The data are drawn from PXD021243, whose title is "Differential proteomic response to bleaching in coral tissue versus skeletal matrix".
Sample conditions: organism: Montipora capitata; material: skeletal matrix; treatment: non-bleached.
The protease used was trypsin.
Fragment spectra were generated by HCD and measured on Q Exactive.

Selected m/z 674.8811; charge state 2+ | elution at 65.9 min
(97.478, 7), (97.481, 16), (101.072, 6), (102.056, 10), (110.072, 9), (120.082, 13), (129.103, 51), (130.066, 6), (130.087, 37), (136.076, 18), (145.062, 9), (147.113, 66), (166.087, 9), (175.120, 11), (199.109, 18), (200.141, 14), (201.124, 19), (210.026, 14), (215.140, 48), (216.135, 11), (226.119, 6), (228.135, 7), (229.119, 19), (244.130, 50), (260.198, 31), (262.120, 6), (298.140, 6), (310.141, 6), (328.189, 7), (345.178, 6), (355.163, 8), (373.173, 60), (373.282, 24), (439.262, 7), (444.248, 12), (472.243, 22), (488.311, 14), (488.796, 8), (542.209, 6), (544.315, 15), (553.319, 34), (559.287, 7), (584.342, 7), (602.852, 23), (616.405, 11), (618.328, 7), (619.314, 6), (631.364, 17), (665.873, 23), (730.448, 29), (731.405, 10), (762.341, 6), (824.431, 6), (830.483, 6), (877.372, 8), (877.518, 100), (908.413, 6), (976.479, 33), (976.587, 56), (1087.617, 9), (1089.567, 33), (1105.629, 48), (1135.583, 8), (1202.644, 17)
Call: SGVEVFNKDLLK
Confidence: very high
Competing matches: none found
Modifications: none | Molecular formula: C61H101N15O19 | Theoretical neutral mass: 1347.7398 Da | Explained intensity: 78% | Bond coverage: 11 of 11 | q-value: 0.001 | Cleavage: one end was not made by the enzyme
Fragment matches: 102.056 (imm E), 120.082 (imm F), 129.103 (y1-H2O), 130.087 (y1-NH3), 145.062 (b2), 147.113 (y1), 201.124 (int(VE-CO)), 216.135 (a3), 226.119 (b3-H2O), 229.119 (int(VE)), 244.130 (b3), 260.198 (y2), 262.120 (int(FN)), 328.189 (int(VEV)), 345.178 (a4), 355.163 (b4-H2O), 373.173 (b4), 373.282 (y3), 439.262 (y7^2+), 444.248 (a5), 472.243 (b5), 488.311 (y4), 488.796 (y8^2+), 544.315 (y9-H2O^2+), 553.319 (y9^2+), 602.852 (y10^2+), 616.405 (y5), 619.314 (b6), 631.364 (y11^2+), 665.873 (precursor-H2O^2+), 730.448 (y6), 877.518 (y7), 976.479 (b9), 976.587 (y8), 1087.617 (y9-H2O), 1089.567 (b10), 1105.629 (y9), 1202.644 (b11)